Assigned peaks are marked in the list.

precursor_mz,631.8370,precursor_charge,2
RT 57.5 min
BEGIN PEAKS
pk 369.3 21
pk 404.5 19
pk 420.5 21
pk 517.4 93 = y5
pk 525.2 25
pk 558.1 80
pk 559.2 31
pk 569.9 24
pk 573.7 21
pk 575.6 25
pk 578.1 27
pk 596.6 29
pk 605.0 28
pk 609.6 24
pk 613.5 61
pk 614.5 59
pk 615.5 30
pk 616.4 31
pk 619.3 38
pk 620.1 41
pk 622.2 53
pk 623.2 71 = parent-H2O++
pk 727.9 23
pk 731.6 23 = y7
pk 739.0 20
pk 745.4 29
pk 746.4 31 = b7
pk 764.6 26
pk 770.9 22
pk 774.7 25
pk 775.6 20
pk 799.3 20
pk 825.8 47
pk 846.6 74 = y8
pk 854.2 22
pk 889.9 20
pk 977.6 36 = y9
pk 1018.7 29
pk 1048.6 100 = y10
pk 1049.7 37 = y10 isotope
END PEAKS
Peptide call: TLAMDTILAN[Deamidated]AK 0.90
Chemical formula: C54H95N13O19S
Precursor mass error: +0.5 ppm
Intensity explained: 32%
Cleavages seen: 5 of 11
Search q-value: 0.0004
Source protein: Glucosamine-6-phosphate deaminase 2 (Gnpda2, Q9CRC9)
Protein positions: 161-172
Organism: Mus musculus
Observed mass: 1261.659 Da

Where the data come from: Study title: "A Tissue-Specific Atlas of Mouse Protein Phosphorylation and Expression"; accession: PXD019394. The sample was taken from Mus musculus. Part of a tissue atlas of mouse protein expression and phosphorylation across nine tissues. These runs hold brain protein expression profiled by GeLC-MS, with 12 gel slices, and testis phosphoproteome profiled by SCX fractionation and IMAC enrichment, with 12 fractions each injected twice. Conditions of this sample: run type: fraction series; material: brain; extract: whole proteome, in-gel tryptic digest; fraction: 10. The protease used was trypsin. Setup: LTQ Orbitrap, CID. MS2 resolution: low (0.5 m/z tolerance).